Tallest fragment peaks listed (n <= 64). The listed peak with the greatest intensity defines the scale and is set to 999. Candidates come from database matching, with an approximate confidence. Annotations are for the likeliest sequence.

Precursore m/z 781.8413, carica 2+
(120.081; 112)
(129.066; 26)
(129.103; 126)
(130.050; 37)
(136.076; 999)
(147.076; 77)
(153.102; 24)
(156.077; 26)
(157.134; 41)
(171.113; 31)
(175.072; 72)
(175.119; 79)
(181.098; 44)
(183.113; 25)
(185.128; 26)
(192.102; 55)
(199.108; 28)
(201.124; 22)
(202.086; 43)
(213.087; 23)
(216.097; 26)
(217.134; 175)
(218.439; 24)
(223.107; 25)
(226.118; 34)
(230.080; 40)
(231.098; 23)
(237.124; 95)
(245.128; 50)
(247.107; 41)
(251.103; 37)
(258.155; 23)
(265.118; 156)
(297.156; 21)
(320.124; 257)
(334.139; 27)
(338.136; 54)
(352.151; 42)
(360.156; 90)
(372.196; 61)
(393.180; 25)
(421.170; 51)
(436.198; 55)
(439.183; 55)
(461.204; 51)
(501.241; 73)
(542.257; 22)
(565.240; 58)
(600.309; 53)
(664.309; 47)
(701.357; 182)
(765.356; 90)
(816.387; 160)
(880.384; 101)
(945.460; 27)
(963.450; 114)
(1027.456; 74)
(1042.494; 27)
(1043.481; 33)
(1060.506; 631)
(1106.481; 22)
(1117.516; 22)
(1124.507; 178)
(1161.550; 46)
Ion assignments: 175.119 (y1+ +R); 436.198 (y3+ +NM[Oxidation]); 565.240 (y4+ +E); 664.309 (y5+ +V); 765.356 (y6+ +T); 880.384 (y7+ +D); 1027.456 (y8+ +F); 1124.507 (y9+ +P); 175.072 (b2+ +SS); 338.136 (b3+ +Y); 439.183 (b4+ +T); 258.155 (y2-CH4SO+); 372.196 (y3-CH4SO+); 501.241 (y4-CH4SO+); 600.309 (y5-CH4SO+); 701.357 (y6-CH4SO+); 816.387 (y7-CH4SO+); 963.450 (y8-CH4SO+); 1060.506 (y9-CH4SO+); 1161.550 (y10-CH4SO+); 320.124 (b3-H2O+); 421.170 (b4-H2O+); 147.076 (a2+); 171.113 (internal TP-CO); 181.098 (internal TP-H2O); 183.113 (internal TV-H2O); 199.108 (internal TP); 201.124 (internal TV); 217.134 (internal PF-CO); 223.107 (internal SY-CO); 237.124 (internal YT-CO); 245.128 (internal PF); 247.107 (internal YT-H2O); 251.103 (internal SY); 265.118 (internal YT); 334.139 (internal SYT-H2O); 352.151 (internal SYT); 360.156 (internal PFD); 461.204 (internal TPFD); 120.081 (imm(F)); 136.076 (imm(Y))
Top candidate: SSYTPFDTVENM[Oxidation]R
Conf.: confident
Modified residues: oxidation on M12 | Formula: C66H99N17O25S | Backbone bonds with an ion: 10 of 12 | Specificity: one end was not made by the enzyme | Order taken from the database: N11-M12

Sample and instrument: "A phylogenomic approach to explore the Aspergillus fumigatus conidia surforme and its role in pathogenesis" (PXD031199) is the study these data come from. Recorded for this sample: material: conidial surface peptides (trypsin shaving); medium: potato dextrose agar. Cleavage enzyme: trypsin. The experiment used Q Exactive HF as its mass spectrometer.